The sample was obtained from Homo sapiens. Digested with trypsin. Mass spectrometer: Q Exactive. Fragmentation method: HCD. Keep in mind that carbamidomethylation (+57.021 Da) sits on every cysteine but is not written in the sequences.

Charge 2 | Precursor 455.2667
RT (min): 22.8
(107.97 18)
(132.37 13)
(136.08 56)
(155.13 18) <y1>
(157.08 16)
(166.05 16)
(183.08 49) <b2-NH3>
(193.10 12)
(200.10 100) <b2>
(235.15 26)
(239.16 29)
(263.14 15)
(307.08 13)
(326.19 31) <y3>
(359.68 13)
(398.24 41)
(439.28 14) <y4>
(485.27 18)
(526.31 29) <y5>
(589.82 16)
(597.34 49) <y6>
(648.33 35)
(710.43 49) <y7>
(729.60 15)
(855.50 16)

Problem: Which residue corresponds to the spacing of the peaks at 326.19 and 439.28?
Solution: Subtraction gives 113.09, which matches the residue mass of leucine or isoleucine (L/I) (113.08).

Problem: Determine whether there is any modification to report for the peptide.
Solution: Yes, the peptide has a heavy SILAC label on K9.

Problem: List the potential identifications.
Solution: AQLASLNGK(+8) (secure, 99%)

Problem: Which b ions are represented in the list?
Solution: b2.

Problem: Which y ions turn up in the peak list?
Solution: y1, y3, y4, y5, y6 and y7.

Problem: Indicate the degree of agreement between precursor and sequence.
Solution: The calculated value is m/z 455.2658, and the resulting error is +1.9 ppm.

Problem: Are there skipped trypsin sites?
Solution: It has none.